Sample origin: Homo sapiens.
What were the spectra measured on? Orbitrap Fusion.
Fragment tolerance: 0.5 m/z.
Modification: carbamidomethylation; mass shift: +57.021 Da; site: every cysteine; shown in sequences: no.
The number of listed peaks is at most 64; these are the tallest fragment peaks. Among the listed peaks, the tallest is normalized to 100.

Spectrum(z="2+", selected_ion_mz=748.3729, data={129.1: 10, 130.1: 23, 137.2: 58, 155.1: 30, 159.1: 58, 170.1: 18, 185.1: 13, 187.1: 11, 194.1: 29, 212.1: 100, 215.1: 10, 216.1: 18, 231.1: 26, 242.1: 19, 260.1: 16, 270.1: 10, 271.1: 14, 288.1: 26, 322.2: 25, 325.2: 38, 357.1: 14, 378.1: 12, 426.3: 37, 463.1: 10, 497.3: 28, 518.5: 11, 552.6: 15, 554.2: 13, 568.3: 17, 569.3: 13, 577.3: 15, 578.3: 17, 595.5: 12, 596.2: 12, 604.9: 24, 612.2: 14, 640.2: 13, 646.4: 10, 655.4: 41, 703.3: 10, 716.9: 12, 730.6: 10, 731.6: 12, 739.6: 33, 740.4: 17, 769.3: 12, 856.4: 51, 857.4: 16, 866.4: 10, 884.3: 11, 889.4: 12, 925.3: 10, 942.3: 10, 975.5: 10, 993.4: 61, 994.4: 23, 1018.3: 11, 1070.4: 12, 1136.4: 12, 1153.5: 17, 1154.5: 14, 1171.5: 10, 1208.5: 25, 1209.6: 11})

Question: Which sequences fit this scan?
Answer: WTSQHSNTQTLGK(+8)
Match probability: 0.99
Next best: none

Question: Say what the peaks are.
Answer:
ion	m/z
y2	212.1
y9	993.4
y1-H2O	137.2
y8	856.4
y6 or y12^2	655.4
y3	325.2
y4	426.3
p-H2O^2	739.6
y1	155.1
y2-H2O	194.1
y9^2	497.3
b2	288.1
y11	1208.5
y11^2	604.9
y9 13C	994.4
b10-H2O	1153.5
y8 13C	857.4
a2	260.1
b10-H2O 13C	1154.5
b3-H2O	357.1
a5	612.2
y5	554.2
b5	640.2
y7	769.3
b9	1070.4
y11 13C	1209.6
b2-H2O	270.1
b10	1171.5
b8-NH3	925.3
y9-H2O	975.5
b8	942.3

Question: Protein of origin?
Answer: La-related protein 1 (LARP1, Q6PKG0), residues 1084 to 1096.

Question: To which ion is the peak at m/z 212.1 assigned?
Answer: m/z 212.1 is y2: the last 2 residues (GK), charge 1+.

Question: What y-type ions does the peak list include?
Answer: y1, y2, y3, y4, y5, y7, y8, y9 and y11.

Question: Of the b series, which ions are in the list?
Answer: b2, b5, b8, b9 and b10.